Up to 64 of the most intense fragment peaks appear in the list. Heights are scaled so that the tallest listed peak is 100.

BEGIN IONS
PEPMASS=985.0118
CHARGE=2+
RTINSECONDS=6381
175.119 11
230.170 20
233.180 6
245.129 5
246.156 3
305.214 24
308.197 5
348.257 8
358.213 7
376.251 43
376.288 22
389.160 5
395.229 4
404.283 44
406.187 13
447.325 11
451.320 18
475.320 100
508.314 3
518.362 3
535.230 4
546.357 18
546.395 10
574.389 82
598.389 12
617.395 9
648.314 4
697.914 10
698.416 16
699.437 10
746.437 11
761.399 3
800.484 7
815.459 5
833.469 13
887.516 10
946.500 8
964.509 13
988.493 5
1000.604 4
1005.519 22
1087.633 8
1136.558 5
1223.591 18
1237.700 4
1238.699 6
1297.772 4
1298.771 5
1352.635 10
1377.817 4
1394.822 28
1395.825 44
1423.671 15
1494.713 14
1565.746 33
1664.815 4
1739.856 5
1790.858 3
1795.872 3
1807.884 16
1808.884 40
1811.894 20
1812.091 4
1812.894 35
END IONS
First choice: [+304.2071]-VAAAESMPFLLEC[+57.0215]AR (confidence 99%)
Modifications: a TMTpro tag on the N-terminus and carbamidomethylation on C13
Precursor error: -2.2 ppm
Share of listed intensity explained: 48%
Bonds covered: 13 of 14
From protein: Ran-binding protein 6 (RANBP6, O60518)
Taxon: Homo sapiens
Peak labels: 175.12 -> y1 | 245.13 -> int(PF) | 246.16 -> y2 | 305.21 -> tag ion | 358.21 -> int(PFL) | 376.29 -> a1 | 389.16 -> y3-NH3 | 404.28 -> b1 | 406.19 -> y3 | 447.33 -> a2 | 475.32 -> b2 | 518.36 -> a3 | 535.23 -> y4 | 546.36 -> b3 | 617.40 -> b4 | 648.31 -> y5 | 746.44 -> b5 | 761.40 -> y6 | 815.46 -> b6-H2O | 833.47 -> b6 | 946.50 -> b7-H2O | 964.51 -> b7 | 988.49 -> y8-NH3 | 1005.52 -> y8 | 1136.56 -> y9 | 1223.59 -> y10 | 1352.64 -> y11 | 1423.67 -> y12 | 1494.71 -> y13 | 1565.75 -> y14
Probably mixed in: [+304.2071]-AVVPPISLSTTFK[+304.2071] [z=2] - 451.32 -> y1 | 574.39 -> b3 | 598.39 -> y2 | 699.44 -> y3 | 800.48 -> y4 | 887.52 -> y5 | 1000.60 -> y6 | 1087.63 -> y7 | 1297.77 -> y9 | 1394.82 -> y10

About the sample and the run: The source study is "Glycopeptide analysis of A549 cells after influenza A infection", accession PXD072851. The sample: organism: Homo sapiens; influenza A virus; strain: A549; material: cells; fraction: F13. Protease: trypsin. Note that fragmentation was by HCD.